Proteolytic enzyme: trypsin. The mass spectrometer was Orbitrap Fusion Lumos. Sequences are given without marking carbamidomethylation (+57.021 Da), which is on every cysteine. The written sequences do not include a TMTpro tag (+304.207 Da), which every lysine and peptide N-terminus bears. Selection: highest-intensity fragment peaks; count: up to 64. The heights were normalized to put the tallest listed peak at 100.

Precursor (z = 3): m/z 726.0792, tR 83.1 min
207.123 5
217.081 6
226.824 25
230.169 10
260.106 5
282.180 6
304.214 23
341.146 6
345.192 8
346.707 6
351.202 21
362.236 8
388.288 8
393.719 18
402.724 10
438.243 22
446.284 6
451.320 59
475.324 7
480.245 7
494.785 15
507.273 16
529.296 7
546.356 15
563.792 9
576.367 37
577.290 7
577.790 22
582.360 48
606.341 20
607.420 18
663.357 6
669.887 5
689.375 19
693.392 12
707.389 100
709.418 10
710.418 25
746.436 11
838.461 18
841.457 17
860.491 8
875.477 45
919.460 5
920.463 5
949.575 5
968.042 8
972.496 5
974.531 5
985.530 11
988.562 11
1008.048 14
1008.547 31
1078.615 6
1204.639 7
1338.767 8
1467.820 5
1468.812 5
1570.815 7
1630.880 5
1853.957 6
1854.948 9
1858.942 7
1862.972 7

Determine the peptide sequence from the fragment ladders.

For the precursor at m/z 726.0792 in charge state 3+, the neutral mass is 2175.216 Da.

y series from the C-terminal end, starting value H2O + H+ (19.018):
y2 607.420: +588.402 = a gap that may be K(+304.21) + R (this step gives no order)
y(n) 949.575: +342.155 = a gap of unknown composition
y(n) 1078.615: +129.040 = E
y(n) 1338.767: +260.152 = a gap that may be F + L/I (this step gives no order)
y(n) 1467.820: +129.053 = E
y(n) 1630.880: +163.060 = Y
From the final y ion to the whole peptide (MH+): 545.34 = a gap that may be L/I + Q, after taking off the terminal +304.21 (this step gives no order)

b ladder from the N-terminus, baseline proton = 1.007:
b1 362.236: +361.229 = G with the terminal +304.21
b2 475.324: +113.088 = L/I
b3 546.356: +71.032 = A
b4 709.418: +163.062 = Y
b5 838.461: +129.043 = E
b6 985.530: +147.069 = F

Across the two ladders, b 985.530 to the complement of y 1078.615: 113.09 = L/I

Together the steps give GLAYEFLE{342.155}{588.402}, with each open stretch written as its mass. Leu and Ile weigh the same, so both are written L.

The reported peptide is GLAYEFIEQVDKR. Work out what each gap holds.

Gap 342.155 -> QVD (342.154)
Gap 588.402 -> K[+304.2071]R (588.403)
The peptide's calculated mass is 2175.218 Da.

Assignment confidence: 99%
Fragment matches: y2++ 304.21, b1 362.24, b2 475.32, b3 546.36, y2 607.42, y8++ 669.89, b4 709.42, b5 838.46, y5 949.58, b6 985.53, y6 1078.62, y8 1338.77, y9 1467.82, y9 isotope 1468.81, y10 1630.88
Probably mixed in: SDVTPALSEMMQMK, 3+, precursor 726.05. Ions: y1 451.32, b2 507.27, y2 582.36, b3 606.34, b4 707.39, y3 710.42, y4 841.46, b6 875.48, y5 972.50, b7 988.56, b9 1204.64